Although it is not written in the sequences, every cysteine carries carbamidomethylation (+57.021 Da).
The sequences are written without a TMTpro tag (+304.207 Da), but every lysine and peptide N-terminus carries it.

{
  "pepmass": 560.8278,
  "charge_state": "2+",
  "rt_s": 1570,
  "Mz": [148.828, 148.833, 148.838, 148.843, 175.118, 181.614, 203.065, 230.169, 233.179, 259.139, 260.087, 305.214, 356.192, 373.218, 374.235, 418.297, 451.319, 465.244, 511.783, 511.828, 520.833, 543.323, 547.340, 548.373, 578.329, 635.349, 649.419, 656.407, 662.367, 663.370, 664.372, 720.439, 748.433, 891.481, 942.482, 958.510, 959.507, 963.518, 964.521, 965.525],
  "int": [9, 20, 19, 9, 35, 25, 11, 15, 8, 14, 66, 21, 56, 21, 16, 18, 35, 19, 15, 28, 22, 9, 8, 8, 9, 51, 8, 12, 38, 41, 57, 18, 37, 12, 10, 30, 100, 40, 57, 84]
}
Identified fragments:
y1 +R: 175.118
y3 +PT: 373.218
y5 +GI: 543.323
y6 +L: 656.407
b1 +C: 465.244
b2 +L: 578.329
b3 +G: 635.349
b4 +I: 748.433
y2-NH3: 259.139
y3-NH3: 356.192
a4: 720.439
whole tag: 305.214
Best candidate: CLGIPTR
Confidence in the match: 99%
Molecular formula: C42[13C]7H86N12[15N]2O13S; Theoretical neutral mass: 1119.6395 Da; Error: +1.4 ppm; Intensity explained: 27%; Neutral mass: 1119.641 Da

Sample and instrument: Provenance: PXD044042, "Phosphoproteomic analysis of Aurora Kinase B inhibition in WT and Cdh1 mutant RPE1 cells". The sample under study is from Homo sapiens. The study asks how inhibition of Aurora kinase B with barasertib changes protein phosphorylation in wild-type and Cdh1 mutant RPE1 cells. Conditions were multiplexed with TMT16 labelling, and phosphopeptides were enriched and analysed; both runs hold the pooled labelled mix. Recorded for this sample: strain: RPE1; material: cells; tmt mix: wild type and Cdh1 mutant, barasertib and untreated. Proteolysis was carried out with trypsin. How were the spectra acquired? On Orbitrap Eclipse, using HCD.